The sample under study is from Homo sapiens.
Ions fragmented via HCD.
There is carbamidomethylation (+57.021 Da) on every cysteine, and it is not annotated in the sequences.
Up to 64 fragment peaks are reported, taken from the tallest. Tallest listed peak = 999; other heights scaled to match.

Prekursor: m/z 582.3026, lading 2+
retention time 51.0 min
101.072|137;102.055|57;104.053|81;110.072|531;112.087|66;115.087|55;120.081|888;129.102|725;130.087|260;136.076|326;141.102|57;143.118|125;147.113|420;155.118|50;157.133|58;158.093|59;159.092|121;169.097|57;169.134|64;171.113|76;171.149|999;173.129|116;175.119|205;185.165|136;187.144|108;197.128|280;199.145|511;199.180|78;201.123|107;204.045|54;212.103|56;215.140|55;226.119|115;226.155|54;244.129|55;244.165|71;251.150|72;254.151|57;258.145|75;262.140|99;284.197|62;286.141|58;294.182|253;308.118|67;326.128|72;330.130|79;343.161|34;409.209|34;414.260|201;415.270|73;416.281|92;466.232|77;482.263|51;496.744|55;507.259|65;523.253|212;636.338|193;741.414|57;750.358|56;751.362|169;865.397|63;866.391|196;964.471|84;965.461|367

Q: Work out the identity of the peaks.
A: {"y1 +K": 147.113, "y2 +F": 294.182, "y3 +D": 409.209, "y4 +G": 466.232, "y5 +G": 523.253, "y6 +L": 636.338, "y7 +D": 751.362, "y8 +N[Deamidated]": 866.391, "y9 +V": 965.461, "b2 +VV": 199.145, "y1-18": 129.102, "y1-17": 130.087, "a2": 171.149, "int(LG-28)": 143.118, "int(LG)": 171.113, "int(DLG)": 286.141, "int(VN[Deamidated]D)": 330.130, "int(DLGG)": 343.161, "imm. F": 120.081}

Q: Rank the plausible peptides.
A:
  VVVN[Deamidated]DLGGDFK (confident, 99%)

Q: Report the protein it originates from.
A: Peroxisomal multifunctional enzyme type 2 (HSD17B4, P51659), residues 36 to 46.

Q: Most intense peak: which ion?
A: m/z 171.149 is a2: the first 2 residues (VV), charge 1+, minus CO.

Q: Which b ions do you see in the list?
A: b2.